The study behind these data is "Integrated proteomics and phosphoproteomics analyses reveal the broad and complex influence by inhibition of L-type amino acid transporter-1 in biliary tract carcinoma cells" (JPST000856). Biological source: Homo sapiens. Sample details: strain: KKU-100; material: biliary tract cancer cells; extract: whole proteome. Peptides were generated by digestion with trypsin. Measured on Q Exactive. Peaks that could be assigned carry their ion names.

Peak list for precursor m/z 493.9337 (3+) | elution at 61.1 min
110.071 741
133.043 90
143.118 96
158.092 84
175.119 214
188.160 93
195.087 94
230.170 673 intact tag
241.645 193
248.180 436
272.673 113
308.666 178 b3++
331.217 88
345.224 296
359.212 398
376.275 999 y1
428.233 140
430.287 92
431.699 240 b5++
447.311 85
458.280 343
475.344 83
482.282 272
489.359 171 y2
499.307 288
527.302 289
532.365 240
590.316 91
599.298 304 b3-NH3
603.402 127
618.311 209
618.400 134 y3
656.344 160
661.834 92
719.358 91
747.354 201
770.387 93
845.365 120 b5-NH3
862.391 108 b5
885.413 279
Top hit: [TMT6plex]-DRDMDELK[TMT6plex] [0.99]
PTMs: a TMT 6/10/11-plex tag on the N-terminus and a TMT 6/10/11-plex tag on K8
Explained intensity: 32%
Backbone bonds with an ion: 4 of 7
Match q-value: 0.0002
Taxon: Homo sapiens
Precursor neutral mass: 1478.779 Da
Order not fixed by the main ion series: D1-D3, M4-D5